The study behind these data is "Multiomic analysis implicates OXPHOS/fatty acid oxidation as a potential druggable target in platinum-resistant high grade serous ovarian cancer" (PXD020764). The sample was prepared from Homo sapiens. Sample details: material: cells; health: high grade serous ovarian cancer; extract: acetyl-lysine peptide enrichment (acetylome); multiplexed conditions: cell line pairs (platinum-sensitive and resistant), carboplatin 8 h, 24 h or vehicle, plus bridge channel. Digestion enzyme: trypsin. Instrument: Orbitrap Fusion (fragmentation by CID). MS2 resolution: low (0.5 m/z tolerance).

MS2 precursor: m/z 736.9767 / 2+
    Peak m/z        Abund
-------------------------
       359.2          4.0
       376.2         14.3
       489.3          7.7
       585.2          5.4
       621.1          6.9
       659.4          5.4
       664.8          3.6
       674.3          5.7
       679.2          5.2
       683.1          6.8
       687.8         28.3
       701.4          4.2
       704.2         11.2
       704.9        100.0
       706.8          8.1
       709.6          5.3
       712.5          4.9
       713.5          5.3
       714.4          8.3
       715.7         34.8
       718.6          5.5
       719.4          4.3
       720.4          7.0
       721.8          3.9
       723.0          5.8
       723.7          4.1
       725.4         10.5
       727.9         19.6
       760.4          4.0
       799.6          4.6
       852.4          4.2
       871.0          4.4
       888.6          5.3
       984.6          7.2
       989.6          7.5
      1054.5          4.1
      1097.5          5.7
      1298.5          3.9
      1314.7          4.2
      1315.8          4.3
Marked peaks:
y1	376.2
y2	489.3
y3	659.4
y4	760.4
y5	888.6
b3	585.2
b4	713.5
b7	1097.5
p-H2O²⁺	727.9
Suggested sequence: [TMT6plex]-ELLQTK[Acetyl]LK[TMT6plex], 85%; or [TMT6plex]-EIIQTK[Acetyl]LK[TMT6plex], 10%
Chemical formula: C62[13C]8H123N13[15N]2O18 | Theoretical neutral mass: 1471.9380 Da | Mass error: +0.6 ppm | Neutral mass: 1471.939 Da